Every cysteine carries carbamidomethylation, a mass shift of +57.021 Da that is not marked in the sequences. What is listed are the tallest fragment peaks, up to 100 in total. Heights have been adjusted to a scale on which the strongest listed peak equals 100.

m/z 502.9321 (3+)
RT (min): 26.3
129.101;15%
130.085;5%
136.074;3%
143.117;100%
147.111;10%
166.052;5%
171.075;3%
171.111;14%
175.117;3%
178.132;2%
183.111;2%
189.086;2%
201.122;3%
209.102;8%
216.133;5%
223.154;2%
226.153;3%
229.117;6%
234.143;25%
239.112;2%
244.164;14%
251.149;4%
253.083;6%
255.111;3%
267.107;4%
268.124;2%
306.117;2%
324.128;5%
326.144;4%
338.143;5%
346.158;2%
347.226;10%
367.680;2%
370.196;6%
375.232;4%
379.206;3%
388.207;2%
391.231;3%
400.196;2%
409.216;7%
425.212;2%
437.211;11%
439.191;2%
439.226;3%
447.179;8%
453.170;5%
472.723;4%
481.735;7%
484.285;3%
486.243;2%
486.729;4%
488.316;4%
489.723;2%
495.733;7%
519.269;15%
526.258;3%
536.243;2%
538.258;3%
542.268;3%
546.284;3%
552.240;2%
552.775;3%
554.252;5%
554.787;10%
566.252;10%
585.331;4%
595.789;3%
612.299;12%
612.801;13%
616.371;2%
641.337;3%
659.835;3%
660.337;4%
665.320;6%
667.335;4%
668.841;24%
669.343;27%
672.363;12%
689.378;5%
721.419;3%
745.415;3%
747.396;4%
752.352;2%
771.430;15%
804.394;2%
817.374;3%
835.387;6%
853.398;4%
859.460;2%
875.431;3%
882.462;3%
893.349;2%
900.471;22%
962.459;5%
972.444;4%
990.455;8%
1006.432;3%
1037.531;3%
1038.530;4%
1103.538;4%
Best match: GILDAHEVSTHISK
Chance of being right: 99%
Alternatives: none found
PTMs: none | Molecular formula: C65H107N19O22 | Calculated monoisotopic mass: 1505.7838 Da | Precursor mass error: -6.2 ppm | Explained intensity: 65% | Bond coverage: 12 of 13 | Source protein: Phosphohistidine phosphatase, SixA (Fjoh_4536, A5FB85) | Protein positions: 29-42 | Taxon: Flavobacterium johnsoniae
Fragment ions: 129.101 = y1-H2O, 130.085 = y1-NH3, 143.117 = a2, 147.111 = y1, 171.075 = int(ST-H2O), 171.111 = b2, 183.111 = int(IS-H2O), 189.086 = int(ST), 201.122 = int(IS), 209.102 = int(AH), 216.133 = y2-H2O, 223.154 = int(HI-CO), 229.117 = int(LD), 234.143 = y2, 239.112 = int(TH), 251.149 = int(HI), 267.107 = int(HE), 324.128 = int(DAH), 326.144 = int(STH), 338.143 = int(AHE), 347.226 = y3, 425.212 = int(VSTH), 437.211 = int(LDAH), 439.226 = int(STHI), 453.170 = int(DAHE), 484.285 = y4, 519.269 = y9^2+, 554.787 = y10^2+, 585.331 = y5, 612.299 = y11^2+, 612.801 = y11^2+ iso1, 659.835 = y12-H2O^2+, 660.337 = y12-H2O^2+ iso1, 668.841 = y12^2+, 669.343 = y12^2+ iso1, 672.363 = y6, 771.430 = y7, 882.462 = y8-H2O, 900.471 = y8, 1037.531 = y9, 1038.530 = y9 iso1

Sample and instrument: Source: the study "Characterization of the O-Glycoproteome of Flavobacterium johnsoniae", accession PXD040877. Sampled organism(s): Flavobacterium johnsoniae UW101. Sample details: strain: UW101; material: soluble fraction; extract: SDS-PAGE gel bands, trypsin digest. The digest was prepared with trypsin. The mass spectrometer used for acquisition was Orbitrap Fusion Lumos.